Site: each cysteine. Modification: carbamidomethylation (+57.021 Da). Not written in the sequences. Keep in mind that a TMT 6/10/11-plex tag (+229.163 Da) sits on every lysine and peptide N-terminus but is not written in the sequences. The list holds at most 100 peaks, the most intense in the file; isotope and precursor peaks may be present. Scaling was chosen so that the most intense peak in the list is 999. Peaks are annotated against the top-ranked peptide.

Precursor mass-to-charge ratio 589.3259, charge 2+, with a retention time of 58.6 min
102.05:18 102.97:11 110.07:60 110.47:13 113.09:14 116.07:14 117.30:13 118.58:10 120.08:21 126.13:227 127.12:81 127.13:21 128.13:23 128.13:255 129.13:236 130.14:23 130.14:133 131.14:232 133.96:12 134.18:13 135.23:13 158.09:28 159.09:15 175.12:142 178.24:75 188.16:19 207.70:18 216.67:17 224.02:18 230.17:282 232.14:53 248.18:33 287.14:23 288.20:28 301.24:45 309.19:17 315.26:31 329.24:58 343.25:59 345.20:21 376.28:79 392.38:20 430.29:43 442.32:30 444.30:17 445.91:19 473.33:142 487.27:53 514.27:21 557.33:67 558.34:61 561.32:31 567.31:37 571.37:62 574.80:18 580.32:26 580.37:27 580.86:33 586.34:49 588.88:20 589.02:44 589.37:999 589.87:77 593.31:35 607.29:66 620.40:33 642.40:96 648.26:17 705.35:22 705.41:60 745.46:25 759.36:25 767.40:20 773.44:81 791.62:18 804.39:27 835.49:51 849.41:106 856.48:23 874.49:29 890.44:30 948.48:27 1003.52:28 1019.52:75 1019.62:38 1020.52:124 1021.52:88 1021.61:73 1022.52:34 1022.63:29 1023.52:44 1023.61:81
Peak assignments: y1 +R = 175.12 | y5 = 607.29 | y7 +LE = 849.41 | b1 +V = 329.24 | b2 +L = 442.32 | b3 +E = 571.37 | b4 +A = 642.40 | b5 +M = 773.44 | b6 +T = 874.49 | y1-NH3 = 158.09 | y2-NH3 = 287.14 | b6-H2O = 856.48 | a1 = 301.24 | precursor-H2O++ = 580.32 | immonium E = 102.05 | intact tag = 230.17 | reporter ion = 126.13 | reporter ion = 127.12 | reporter ion = 127.13 | reporter ion = 128.13 | reporter ion = 128.13 | reporter ion = 129.13 | reporter ion = 130.14 | reporter ion = 130.14 | reporter ion = 131.14
Suggested sequence: VLEAMTER
Match confidence: very strong, 99%
Modified residues: only the fixed ones | Bonds covered: 7 of 7 | Measured neutral mass: 1176.637 Da

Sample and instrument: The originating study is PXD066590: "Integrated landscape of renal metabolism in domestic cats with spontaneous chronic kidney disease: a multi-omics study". The material is from Felis catus. Experimental condition: material: kidney medulla. Protease: trypsin. Instrument = Orbitrap Fusion Lumos.